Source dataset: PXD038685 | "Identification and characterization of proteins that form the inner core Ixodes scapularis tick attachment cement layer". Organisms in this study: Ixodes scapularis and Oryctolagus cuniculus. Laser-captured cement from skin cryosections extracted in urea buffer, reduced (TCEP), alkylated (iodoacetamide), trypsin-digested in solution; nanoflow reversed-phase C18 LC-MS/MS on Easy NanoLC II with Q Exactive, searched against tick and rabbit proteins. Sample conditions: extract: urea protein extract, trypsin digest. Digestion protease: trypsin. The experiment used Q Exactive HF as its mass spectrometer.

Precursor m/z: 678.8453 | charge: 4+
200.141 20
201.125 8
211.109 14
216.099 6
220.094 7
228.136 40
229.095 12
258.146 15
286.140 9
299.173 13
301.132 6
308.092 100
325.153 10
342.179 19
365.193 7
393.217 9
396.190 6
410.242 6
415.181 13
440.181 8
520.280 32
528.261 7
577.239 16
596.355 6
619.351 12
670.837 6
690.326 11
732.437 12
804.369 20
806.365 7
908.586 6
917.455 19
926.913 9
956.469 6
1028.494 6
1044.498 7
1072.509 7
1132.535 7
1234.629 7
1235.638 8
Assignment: LNNLAVFHEGKDIESQLNLHYGSN, probability 90%
Molecular formula: C119H182N34O39; Calculated mass: 2711.3303 Da; Precursor error: +8.0 ppm; Bond coverage: 10 of 23; Residues whose order the peaks leave open: L1-N2, L4-V6, F7-E14, S15-Q16, Y21-G22, S23-N24
Assigned peaks:
- a2, 200.141
- b2-NH3, 211.109
- y2, 220.094
- b2, 228.136
- internal-NLA, 299.173
- b3-NH3, 325.153
- b3, 342.179
- internal-NLH, 365.193
- y4, 440.181
- internal-NLHY, 528.261
- y5, 577.239
- y6, 690.326
- y7, 804.369
- y8, 917.455
- y9-NH3, 1028.494
- y18^2, 1044.498
- y10, 1132.535